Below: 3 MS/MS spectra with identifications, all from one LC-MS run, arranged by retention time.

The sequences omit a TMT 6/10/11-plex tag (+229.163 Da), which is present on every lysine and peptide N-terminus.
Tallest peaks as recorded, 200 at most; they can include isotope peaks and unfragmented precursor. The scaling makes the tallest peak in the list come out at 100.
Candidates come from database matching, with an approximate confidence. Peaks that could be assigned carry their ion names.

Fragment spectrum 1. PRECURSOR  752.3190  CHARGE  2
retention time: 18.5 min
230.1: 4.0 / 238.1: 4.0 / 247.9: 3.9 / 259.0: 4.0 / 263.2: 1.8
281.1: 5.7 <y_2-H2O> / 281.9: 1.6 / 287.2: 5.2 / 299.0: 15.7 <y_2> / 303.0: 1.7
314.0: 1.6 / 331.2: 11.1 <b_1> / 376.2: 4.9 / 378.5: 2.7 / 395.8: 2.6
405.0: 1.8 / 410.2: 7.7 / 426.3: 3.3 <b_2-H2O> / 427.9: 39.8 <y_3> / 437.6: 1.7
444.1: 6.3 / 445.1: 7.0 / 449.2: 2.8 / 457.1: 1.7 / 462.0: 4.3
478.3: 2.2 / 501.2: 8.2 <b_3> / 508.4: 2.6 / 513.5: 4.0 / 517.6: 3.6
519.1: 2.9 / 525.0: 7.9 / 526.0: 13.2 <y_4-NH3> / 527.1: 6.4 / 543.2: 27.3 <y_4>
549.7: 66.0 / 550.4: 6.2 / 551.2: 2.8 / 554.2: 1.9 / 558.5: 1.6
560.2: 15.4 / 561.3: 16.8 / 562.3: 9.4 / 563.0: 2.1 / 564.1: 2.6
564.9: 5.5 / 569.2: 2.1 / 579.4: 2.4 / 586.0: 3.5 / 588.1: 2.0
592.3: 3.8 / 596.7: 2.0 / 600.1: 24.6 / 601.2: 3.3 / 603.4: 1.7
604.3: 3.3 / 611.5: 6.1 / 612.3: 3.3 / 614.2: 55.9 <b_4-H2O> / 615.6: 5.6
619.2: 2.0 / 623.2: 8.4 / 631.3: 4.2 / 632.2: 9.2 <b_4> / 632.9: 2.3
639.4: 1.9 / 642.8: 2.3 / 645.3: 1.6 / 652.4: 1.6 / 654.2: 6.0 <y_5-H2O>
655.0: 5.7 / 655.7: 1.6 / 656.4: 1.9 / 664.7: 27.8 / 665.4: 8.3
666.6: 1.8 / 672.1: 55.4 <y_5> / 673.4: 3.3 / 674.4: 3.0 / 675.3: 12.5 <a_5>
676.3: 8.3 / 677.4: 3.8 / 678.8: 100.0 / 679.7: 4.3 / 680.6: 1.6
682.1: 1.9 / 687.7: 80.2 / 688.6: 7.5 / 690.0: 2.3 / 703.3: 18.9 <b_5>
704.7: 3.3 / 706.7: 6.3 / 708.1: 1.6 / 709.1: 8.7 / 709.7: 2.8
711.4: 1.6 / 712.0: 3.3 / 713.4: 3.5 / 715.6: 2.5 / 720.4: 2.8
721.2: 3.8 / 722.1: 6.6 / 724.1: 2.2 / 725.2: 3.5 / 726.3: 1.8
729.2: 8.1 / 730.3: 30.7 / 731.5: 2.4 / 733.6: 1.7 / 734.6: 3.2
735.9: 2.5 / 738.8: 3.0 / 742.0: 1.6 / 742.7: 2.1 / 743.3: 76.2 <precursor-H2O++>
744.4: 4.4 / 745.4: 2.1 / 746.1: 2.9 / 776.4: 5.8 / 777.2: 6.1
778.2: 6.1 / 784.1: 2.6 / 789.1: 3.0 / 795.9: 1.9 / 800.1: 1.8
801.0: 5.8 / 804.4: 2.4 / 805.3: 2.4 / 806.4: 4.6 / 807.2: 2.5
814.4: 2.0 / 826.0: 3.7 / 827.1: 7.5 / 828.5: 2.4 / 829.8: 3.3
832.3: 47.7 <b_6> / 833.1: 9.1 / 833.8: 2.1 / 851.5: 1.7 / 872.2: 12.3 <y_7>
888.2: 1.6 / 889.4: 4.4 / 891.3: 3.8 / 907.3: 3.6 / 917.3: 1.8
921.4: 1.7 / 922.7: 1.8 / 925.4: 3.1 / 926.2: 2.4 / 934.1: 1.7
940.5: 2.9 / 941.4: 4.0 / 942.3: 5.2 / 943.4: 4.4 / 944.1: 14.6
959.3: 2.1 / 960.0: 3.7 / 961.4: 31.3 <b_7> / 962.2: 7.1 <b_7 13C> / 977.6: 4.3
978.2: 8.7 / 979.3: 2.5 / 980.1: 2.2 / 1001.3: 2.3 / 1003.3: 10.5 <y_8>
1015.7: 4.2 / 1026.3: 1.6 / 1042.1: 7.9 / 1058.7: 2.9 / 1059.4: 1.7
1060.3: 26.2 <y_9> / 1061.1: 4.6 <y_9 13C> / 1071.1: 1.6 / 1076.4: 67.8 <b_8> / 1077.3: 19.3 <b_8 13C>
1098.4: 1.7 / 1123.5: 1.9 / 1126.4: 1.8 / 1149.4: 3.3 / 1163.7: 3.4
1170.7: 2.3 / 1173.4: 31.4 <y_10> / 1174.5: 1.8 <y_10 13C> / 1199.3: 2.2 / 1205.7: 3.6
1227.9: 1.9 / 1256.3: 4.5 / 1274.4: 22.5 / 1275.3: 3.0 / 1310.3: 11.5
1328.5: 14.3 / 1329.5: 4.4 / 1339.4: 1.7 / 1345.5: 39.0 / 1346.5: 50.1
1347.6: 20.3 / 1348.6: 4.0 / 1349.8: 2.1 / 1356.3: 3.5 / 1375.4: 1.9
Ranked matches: {"TLGMAEEDEEE, carrying a sodium ion in place of a proton (+21.982 Da) at an undetermined site": "90%"}
Organism: Homo sapiens

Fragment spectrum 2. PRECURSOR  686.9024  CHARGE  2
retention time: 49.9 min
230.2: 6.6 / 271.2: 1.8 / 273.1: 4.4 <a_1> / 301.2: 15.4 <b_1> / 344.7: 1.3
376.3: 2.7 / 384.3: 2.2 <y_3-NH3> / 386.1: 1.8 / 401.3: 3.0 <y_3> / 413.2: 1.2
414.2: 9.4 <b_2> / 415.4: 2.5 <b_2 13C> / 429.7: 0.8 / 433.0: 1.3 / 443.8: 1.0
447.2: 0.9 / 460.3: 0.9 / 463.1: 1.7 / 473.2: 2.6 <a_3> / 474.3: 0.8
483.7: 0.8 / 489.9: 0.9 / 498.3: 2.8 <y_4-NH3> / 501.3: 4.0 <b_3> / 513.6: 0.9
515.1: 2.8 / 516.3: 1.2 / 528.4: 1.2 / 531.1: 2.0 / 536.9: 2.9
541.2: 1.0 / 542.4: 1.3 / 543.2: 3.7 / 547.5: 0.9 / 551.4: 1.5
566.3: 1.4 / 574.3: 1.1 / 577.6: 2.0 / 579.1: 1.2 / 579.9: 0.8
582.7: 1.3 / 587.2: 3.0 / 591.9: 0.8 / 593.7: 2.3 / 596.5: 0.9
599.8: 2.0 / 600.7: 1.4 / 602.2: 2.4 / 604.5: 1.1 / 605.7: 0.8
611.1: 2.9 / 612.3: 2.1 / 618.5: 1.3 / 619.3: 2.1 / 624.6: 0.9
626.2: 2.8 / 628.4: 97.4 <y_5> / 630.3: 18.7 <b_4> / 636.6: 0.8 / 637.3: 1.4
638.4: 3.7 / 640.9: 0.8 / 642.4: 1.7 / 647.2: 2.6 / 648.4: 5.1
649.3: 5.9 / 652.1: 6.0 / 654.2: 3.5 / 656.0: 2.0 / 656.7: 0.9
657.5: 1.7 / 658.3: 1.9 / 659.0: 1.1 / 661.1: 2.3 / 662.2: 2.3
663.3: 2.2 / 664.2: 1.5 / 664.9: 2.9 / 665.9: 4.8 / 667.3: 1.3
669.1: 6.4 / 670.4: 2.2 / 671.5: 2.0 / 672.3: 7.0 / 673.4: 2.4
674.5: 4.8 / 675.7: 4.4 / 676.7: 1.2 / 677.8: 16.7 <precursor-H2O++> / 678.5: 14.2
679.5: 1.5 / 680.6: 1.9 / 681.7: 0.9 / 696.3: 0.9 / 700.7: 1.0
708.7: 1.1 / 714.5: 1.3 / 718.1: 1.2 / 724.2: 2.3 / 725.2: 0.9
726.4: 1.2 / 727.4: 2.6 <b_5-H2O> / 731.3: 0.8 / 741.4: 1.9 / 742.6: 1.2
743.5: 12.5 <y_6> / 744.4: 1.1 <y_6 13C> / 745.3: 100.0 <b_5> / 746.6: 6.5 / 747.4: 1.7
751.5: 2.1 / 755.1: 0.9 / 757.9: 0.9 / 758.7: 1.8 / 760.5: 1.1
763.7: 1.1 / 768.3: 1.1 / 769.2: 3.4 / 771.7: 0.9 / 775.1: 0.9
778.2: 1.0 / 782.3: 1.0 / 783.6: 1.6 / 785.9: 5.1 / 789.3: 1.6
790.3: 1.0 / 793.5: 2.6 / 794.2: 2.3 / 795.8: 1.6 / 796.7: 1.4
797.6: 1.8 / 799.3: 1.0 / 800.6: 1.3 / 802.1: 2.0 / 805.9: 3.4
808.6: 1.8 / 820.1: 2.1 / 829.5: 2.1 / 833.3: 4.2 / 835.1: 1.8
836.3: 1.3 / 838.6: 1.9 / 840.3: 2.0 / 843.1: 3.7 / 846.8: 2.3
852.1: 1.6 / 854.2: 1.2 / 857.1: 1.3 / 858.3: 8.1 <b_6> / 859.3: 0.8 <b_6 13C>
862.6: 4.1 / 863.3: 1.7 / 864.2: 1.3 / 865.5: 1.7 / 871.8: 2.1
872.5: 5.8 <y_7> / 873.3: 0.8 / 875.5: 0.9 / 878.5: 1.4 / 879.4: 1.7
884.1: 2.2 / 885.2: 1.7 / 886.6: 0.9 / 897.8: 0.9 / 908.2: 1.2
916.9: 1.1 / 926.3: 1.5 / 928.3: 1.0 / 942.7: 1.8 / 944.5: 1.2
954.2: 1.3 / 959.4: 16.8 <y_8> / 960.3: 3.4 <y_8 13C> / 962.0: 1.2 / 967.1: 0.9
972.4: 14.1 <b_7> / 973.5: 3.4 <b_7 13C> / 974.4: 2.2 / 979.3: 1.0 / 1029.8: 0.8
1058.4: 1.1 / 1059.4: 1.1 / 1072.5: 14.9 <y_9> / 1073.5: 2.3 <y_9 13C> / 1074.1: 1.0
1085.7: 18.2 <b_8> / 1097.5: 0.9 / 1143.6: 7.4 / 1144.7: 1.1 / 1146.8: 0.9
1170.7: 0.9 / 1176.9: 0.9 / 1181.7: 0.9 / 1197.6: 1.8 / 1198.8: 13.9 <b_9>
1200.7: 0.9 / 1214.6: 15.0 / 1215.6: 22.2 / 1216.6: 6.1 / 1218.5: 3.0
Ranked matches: {"ALSEDINLIR": "99%"}
Chemical formula: C57[13C]4H106N15[15N]O19; Theoretical neutral mass: 1371.7925 Da; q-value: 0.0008; Organism: Homo sapiens; Residues whose order the peaks leave open: none

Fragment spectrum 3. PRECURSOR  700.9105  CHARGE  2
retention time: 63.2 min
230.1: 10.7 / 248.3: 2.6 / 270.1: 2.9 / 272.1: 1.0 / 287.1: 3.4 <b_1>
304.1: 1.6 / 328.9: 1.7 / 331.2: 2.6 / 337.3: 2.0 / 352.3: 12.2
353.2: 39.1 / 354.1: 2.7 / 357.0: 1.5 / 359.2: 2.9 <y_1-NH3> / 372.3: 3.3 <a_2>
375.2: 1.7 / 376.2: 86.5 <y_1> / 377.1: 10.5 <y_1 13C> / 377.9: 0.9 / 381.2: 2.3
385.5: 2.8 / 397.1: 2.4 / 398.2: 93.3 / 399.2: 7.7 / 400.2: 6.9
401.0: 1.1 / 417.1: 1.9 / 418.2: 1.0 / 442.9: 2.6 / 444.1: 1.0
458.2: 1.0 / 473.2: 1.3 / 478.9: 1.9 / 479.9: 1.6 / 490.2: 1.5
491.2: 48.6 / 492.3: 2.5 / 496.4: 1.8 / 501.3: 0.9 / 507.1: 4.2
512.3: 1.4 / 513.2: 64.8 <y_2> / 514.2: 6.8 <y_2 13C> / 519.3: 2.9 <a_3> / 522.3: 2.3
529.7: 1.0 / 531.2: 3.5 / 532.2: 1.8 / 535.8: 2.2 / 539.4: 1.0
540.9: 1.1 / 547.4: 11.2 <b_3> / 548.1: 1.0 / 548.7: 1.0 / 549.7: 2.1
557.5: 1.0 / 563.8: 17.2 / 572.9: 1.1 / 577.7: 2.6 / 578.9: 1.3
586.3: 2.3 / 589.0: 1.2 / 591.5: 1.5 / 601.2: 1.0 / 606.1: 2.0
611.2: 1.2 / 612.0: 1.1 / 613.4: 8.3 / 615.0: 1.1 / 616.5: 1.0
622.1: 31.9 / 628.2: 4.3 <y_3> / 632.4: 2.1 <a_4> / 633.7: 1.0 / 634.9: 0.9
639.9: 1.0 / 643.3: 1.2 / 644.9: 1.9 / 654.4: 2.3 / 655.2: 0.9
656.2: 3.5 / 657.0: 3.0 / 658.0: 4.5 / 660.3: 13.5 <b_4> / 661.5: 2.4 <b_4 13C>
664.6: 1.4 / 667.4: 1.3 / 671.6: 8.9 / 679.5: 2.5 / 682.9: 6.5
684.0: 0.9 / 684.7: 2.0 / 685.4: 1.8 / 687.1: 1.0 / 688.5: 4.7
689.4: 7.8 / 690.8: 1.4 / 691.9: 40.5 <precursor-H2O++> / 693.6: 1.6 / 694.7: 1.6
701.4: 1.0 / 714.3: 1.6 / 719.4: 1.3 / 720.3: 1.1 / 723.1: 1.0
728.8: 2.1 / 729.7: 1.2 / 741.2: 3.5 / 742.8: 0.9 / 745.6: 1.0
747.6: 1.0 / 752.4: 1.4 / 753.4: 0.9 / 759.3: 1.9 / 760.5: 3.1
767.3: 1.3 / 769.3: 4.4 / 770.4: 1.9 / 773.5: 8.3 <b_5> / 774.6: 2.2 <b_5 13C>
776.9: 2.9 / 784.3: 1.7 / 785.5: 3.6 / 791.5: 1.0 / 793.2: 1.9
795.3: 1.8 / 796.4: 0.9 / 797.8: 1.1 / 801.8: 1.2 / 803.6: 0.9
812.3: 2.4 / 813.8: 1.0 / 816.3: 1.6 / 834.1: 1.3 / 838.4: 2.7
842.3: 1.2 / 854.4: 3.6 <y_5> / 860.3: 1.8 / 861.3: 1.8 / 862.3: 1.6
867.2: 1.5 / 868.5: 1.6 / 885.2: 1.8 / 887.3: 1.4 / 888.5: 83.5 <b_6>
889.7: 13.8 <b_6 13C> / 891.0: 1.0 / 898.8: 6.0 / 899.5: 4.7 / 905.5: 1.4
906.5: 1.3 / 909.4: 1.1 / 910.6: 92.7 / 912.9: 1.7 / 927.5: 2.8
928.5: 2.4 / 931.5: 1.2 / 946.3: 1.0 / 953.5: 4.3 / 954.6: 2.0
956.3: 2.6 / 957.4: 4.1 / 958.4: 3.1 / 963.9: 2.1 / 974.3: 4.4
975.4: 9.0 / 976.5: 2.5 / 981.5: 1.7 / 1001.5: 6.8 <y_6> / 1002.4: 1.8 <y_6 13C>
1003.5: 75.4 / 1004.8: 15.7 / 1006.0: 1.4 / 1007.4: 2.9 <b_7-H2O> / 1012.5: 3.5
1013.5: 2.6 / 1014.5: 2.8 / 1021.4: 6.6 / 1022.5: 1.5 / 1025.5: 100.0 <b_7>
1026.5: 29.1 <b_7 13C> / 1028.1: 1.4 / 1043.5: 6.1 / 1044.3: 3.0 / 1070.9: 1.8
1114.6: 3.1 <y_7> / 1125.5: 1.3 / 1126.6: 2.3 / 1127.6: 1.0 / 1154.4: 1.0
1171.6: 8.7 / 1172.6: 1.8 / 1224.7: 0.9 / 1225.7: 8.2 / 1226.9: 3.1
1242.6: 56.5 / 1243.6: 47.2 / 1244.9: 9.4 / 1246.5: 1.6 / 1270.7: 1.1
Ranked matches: {"GLFIIDDK with a sodium ion in place of a proton (+21.982 Da) (unlocalised)": "90%"}

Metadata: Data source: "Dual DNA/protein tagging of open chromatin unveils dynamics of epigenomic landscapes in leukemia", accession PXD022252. The sample under study is from Homo sapiens. Conditions of this sample: material: nuclear lysate; extract: streptavidin enrichment of biotin-tagged chromatin proteins. Cleaved with trypsin. Instrument used: LTQ Orbitrap. Fragmentation used: CID. Fragment masses are of low resolution, good to about 0.5 m/z.